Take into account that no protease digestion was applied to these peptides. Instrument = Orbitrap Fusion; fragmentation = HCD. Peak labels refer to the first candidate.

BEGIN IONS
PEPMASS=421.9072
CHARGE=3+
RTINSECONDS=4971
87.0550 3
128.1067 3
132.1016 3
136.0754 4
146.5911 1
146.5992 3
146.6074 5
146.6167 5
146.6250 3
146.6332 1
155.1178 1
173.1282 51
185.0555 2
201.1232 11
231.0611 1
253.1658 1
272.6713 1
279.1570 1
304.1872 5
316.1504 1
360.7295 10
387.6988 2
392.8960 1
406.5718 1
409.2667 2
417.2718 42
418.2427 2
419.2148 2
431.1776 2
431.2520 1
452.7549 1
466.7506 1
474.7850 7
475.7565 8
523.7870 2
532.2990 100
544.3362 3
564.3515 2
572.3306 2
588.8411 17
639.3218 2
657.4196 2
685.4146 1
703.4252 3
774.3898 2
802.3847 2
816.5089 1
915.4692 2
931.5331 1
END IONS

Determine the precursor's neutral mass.
First m/z − 1.00728, then × 3: 1262.700 Da.

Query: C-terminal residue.
Residue: leucine or isoleucine (L/I).

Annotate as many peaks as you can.
132.1016 -> y1 +L | 564.3515 -> y4 +RYL | 360.7295 -> y5++ +R | 417.2718 -> y6++ +I | 474.7850 -> y7++ +D | 532.2990 -> y8++ +D | 588.8411 -> y9++ +L | 392.8960 -> y9+++ | 201.1232 -> b2 +SL | 316.1504 -> b3 +D | 431.1776 -> b4 +D | 703.4252 -> y5-NH3 | 816.5089 -> y6-NH3 | 931.5331 -> y7-NH3 | 523.7870 -> y8-NH3++ | 173.1282 -> a2 | 231.0611 -> int DD | 136.0754 -> imm(Y)

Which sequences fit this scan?
SLDDIRRYLL
Conf.: 99%